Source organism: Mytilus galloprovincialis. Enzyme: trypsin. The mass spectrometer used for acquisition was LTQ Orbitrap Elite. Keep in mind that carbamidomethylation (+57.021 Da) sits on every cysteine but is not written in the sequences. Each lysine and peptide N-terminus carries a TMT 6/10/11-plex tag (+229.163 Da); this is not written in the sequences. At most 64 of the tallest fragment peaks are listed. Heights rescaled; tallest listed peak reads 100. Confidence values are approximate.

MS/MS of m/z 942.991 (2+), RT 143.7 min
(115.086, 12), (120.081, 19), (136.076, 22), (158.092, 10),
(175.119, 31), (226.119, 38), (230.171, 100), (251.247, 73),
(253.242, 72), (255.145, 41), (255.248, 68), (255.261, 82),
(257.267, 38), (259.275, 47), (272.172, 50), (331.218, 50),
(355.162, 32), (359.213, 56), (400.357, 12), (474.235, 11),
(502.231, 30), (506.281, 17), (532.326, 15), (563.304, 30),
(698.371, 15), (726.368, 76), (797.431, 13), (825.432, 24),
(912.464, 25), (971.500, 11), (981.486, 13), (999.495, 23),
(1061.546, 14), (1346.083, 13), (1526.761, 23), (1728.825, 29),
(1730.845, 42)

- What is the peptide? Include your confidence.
  EFGYVSSPQEFIPR
Confidence: 99%
Alternatives: none found

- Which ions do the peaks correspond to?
  175.12 y1, 272.17 y2, 532.33 y4, 1526.76 y13, 359.21 b1, 506.28 b2, 563.30 b3, 726.37 b4, 825.43 b5, 912.46 b6, 999.50 b7, 158.09 y1-NH3, 255.15 y2-NH3, 981.49 b7-H2O, 331.22 a1, 698.37 a4, 971.50 a7, 226.12 internal PQ, 355.16 internal PQE, 502.23 internal PQEF, 120.08 F immonium, 136.08 Y immonium, 230.17 cleaved tag

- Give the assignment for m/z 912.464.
  m/z 912.464 is assigned as b6, that is, the first 6 residues (EFGYVS), charge 1+.

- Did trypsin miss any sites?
  No missed cleavages.

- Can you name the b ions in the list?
  b1, b2, b3, b4, b5, b6 and b7.

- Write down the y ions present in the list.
  y1, y2, y4 and y13.